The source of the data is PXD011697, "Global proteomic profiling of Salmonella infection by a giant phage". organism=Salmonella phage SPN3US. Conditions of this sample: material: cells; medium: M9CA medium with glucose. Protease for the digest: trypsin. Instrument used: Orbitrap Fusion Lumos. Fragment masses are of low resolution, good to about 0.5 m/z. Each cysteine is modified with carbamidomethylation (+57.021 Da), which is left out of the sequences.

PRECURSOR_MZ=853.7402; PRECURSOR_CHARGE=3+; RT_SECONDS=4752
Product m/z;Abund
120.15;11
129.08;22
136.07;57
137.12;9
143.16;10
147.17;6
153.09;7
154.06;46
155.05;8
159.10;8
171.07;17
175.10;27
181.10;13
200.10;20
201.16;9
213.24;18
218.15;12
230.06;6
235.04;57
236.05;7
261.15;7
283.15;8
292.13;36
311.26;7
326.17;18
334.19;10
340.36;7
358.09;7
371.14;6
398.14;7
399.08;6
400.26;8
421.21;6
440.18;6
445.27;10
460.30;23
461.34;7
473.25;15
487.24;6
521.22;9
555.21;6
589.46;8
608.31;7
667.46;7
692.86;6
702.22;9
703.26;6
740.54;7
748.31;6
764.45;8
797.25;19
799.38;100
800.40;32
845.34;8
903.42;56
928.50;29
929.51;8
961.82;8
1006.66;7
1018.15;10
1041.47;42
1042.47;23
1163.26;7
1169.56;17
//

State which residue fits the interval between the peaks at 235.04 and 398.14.
Gap: 163.10 | Match: tyrosine (Y) | Residue mass: 163.06

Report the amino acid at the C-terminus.
R = arginine.

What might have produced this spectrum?
SM(ox)YQNDPDLFYKLEPIEGVER, 0.99

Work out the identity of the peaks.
{"120.15": "immonium F", "136.07": "immonium Y", "175.10": "y1", "235.04": "b2", "398.14": "b3", "400.26": "y7^2", "445.27": "y11^3", "460.30": "y4", "461.34": "y4 13C", "521.22": "y9^2", "589.46": "y5", "702.22": "y6", "740.54": "y12^2", "797.25": "y13^2", "799.38": "y7", "800.40": "y7 13C", "903.42": "y15^2", "928.50": "y8", "1041.47": "y9", "1042.47": "y9 13C", "1163.26": "y19^2", "1169.56": "y10"}

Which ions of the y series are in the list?
y1, y4, y5, y6, y7, y8, y9, y10, y11, y12, y13, y15 and y19.

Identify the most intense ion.
The peak at m/z 799.38 belongs to y7, i.e. the last 7 residues (PIEGVER), charge 1+.